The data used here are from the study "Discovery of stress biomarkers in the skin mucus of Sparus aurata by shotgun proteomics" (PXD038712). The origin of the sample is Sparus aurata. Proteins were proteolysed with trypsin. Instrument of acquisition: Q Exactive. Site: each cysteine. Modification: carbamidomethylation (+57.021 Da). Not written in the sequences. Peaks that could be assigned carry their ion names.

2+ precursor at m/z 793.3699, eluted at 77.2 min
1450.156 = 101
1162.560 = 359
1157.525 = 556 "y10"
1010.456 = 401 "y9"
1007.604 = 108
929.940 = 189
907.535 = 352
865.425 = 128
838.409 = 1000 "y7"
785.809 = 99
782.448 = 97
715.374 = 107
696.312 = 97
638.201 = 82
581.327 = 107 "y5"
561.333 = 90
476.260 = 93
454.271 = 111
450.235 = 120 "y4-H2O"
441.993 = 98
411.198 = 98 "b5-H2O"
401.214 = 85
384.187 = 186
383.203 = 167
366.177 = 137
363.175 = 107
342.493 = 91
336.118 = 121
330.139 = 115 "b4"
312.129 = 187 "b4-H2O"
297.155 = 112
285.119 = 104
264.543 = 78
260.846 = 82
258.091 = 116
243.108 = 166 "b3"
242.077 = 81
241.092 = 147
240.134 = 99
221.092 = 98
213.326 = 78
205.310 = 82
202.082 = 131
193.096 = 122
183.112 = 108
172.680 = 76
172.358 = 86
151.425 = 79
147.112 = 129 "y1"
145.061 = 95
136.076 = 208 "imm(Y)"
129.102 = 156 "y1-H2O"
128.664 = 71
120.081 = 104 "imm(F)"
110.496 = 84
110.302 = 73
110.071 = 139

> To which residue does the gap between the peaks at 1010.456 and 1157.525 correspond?
The residue mass of phenylalanine (F) is 147.068, which matches the gap of 147.069.

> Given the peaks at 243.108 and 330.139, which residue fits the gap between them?
The peaks are 87.031 apart, matching serine (S) with residue mass 87.032.

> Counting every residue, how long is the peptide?
Peptide length = 15 residues.

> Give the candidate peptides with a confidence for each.
AGNSVFGDPCLGTYK
Posterior probability: 0.99

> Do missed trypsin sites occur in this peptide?
None were missed.

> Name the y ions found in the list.
y1, y5, y7, y9 and y10.